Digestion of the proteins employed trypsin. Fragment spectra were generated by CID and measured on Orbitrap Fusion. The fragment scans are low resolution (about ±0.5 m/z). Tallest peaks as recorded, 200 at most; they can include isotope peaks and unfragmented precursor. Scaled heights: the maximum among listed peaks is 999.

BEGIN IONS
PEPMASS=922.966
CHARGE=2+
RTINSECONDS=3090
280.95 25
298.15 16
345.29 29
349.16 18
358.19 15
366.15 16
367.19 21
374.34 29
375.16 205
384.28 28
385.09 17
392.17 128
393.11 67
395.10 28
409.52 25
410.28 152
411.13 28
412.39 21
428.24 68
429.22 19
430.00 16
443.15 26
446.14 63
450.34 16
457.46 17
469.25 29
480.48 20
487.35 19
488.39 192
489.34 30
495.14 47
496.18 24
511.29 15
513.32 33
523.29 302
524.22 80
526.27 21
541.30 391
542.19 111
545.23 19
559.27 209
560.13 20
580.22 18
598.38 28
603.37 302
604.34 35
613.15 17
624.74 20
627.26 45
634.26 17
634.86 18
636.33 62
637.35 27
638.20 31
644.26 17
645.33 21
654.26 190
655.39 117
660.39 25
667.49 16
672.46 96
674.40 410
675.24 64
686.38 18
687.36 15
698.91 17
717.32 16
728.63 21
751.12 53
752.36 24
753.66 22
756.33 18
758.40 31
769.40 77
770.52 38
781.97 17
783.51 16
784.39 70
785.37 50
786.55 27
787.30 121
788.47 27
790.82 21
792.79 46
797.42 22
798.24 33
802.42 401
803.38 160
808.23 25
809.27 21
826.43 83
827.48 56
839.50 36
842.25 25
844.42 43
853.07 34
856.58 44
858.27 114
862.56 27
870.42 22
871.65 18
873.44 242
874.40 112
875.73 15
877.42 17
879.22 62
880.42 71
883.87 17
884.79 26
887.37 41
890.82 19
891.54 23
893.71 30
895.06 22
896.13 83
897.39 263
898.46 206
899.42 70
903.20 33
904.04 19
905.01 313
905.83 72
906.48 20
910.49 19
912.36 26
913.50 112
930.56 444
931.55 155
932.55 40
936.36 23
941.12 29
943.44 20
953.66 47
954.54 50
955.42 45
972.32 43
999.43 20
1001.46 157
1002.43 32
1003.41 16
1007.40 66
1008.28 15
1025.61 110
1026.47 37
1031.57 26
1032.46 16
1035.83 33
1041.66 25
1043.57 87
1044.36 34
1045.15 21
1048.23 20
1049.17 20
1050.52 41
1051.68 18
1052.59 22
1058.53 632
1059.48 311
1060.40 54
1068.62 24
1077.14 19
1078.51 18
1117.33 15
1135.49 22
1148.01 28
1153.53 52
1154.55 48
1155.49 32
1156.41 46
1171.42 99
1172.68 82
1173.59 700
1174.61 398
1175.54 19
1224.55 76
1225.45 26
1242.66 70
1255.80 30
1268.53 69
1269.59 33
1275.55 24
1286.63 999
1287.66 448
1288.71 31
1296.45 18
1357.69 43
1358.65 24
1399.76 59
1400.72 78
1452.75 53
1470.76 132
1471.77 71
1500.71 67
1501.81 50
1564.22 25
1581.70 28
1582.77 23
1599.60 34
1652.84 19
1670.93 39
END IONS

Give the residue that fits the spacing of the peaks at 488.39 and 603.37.
The peaks are 114.98 apart, matching aspartate (D) with residue mass 115.03.

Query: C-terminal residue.
Arginine, i.e. R.

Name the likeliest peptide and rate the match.
ENTTIIDGAGAQADIEAR (near certain, 99%)

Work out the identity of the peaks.
375.16 = y_3 +EAR, 488.39 = y_4 +I, 603.37 = y_5 +D, 674.40 = y_6 +A, 802.42 = y_7 +Q, 873.44 = y_8 +A, 930.56 = y_9 +G, 1001.46 = y_10 +A, 1058.53 = y_11 +G, 1173.59 = y_12 +D, 1286.63 = y_13 +I, 1399.76 = y_14 +I, 1500.71 = y_15 +T, 345.29 = b_3 +ENT, 446.14 = b_4 +T, 559.27 = b_5 +I, 672.46 = b_6 +I, 787.30 = b_7 +D, 844.42 = b_8 +G, 1043.57 = b_11 +AGA, 1242.66 = b_13 +QA, 1357.69 = b_14 +D, 1470.76 = b_15 +I, 1670.93 = b_17 +EA, 784.39 = y_7-H2O, 913.50 = y_9-NH3, 428.24 = b_4-H2O, 541.30 = b_5-H2O, 654.26 = b_6-H2O, 769.40 = b_7-H2O, 826.43 = b_8-H2O, 897.39 = b_9-H2O, 954.54 = b_10-H2O, 1025.61 = b_11-H2O, 1153.53 = b_12-H2O, 1224.55 = b_13-H2O, 1452.75 = b_15-H2O, 1581.70 = b_16-H2O, 489.34 = y_4 iso1, 560.13 = b_5 iso1, 604.34 = y_5 iso1, 675.24 = y_6 iso1, 770.52 = b_7-H2O iso1, 788.47 = b_7 iso1, 803.38 = y_7 iso1, 874.40 = y_8 iso1, 931.55 = y_9 iso1, 1002.43 = y_10 iso1, 1059.48 = y_11 iso1, 1174.61 = y_12 iso1, 1225.45 = b_13-H2O iso1, 1287.66 = y_13 iso1, 1358.65 = b_14 iso1, 1471.77 = b_15 iso1, 1501.81 = y_15 iso1

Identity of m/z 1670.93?
m/z 1670.93 is due to b_17, that is, the first 17 residues (ENTTIIDGAGAQADIEA), charge 1+.